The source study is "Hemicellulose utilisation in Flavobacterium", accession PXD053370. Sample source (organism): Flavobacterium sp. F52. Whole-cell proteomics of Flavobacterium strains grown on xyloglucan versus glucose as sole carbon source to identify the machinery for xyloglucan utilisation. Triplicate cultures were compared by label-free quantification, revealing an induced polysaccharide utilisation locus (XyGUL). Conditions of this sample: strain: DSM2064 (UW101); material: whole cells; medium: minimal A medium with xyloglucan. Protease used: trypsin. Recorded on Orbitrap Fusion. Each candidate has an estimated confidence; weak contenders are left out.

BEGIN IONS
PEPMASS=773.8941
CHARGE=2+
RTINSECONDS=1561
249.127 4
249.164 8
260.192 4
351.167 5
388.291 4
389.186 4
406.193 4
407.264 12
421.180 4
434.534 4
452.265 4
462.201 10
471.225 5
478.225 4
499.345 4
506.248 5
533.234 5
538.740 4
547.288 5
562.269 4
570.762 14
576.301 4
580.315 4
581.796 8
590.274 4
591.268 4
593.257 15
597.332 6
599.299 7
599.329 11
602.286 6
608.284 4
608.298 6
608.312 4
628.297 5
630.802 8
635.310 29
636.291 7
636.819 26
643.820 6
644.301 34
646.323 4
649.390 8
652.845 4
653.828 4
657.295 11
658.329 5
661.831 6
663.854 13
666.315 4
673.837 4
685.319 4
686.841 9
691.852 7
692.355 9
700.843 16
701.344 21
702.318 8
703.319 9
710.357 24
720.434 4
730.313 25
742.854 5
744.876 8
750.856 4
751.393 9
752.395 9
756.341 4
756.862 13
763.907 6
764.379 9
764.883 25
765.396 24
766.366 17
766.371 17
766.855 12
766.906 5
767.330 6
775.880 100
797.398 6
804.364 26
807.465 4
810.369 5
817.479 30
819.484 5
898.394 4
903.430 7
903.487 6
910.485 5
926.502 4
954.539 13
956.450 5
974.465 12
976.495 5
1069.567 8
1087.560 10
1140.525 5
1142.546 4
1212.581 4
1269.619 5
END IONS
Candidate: GYEKDHPAIEFLK (confidence 99%)
Modifications: none | Chemical formula: C72H107N17O21 | Calculated monoisotopic mass: 1545.7827 Da | Mass error: -5.9 ppm | Observed mass: 1545.774 Da | Order not fixed by the main ion series: G1-Y2
Marked peaks:
260.19,y2
407.26,y3
649.39,y5
720.43,y6
817.48,y7
954.54,y8
1069.57,y9
599.33,y10++
663.85,y11++
478.23,b4
593.26,b5
730.31,b6
898.39,b8
506.25,b9++
1140.53,b10
570.76,b10++
644.30,b11++
700.84,b12++
702.32,a6
764.88,p-H2O++
421.18,int. DHPA
701.34,b12++ isotope